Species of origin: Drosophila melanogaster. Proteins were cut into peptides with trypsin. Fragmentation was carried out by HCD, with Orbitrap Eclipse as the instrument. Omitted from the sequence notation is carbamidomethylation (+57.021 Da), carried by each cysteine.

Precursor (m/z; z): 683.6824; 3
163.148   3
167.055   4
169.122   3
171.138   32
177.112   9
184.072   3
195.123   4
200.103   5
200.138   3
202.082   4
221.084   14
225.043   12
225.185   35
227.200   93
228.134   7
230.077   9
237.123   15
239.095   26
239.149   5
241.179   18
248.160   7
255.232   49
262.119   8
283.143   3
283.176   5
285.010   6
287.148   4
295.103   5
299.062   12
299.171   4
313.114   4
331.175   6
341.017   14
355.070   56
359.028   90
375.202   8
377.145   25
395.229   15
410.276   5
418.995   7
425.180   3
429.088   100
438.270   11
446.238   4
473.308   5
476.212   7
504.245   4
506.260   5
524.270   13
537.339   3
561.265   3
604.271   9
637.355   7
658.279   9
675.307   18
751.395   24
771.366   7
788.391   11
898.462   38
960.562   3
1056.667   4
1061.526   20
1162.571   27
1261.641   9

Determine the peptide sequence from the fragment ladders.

The precursor ion at m/z 683.6824 carries charge 3+, so its neutral mass is 2048.025 Da.

Stepping through the y ions from the C-terminus, beginning from water plus a proton (19.018):
y2 248.160: +229.142 = possibly K + T
y3 395.229: +147.069 = F
y4 524.270: +129.041 = E
y5 637.355: +113.085 = L/I
y6 751.395: +114.040 = N
y7 898.462: +147.067 = F
y8 1061.526: +163.064 = Y
y9 1162.571: +101.045 = T
y10 1261.641: +99.070 = V
Remainder from the last y ion to MH+: 787.39 = an unassigned stretch

The b series goes from the N-terminus, and its starting value is a proton (1.007):
b2 230.077: +229.070 = possibly D + N
b3 377.145: +147.068 = F
b4 476.212: +99.067 = V
b5 604.271: +128.059 = Q
b6 675.307: +71.036 = A
b7 788.391: +113.084 = L/I

That gives {229.070}FVQALVTYFNLEF{229.142}; these steps do not settle the rest. Each L may be isoleucine.

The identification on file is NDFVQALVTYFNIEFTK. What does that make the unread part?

229.070 Da is ND, whose residues add up to 229.070.
229.142 Da is TK, whose residues add up to 229.143.
Calculated mass 2048.025 Da; observed 2048.025 Da.

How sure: firm
Interpreted peaks:
| m/z | ion |
|---|---|
| 202.08 | a2 |
| 230.08 | b2 |
| 248.16 | y2 |
| 299.17 | int VQA |
| 375.20 | int FVQ |
| 377.15 | b3 |
| 395.23 | y3 |
| 425.18 | int YFN |
| 446.24 | int FVQA |
| 476.21 | b4 |
| 504.25 | int FNIE |
| 506.26 | y4-H2O |
| 524.27 | y4 |
| 604.27 | b5 |
| 637.36 | y5 |
| 658.28 | b6-NH3 |
| 675.31 | b6 |
| 751.40 | y6 |
| 771.37 | b7-NH3 |
| 788.39 | b7 |
| 898.46 | y7 |
| 1061.53 | y8 |
| 1162.57 | y9 |
| 1261.64 | y10 |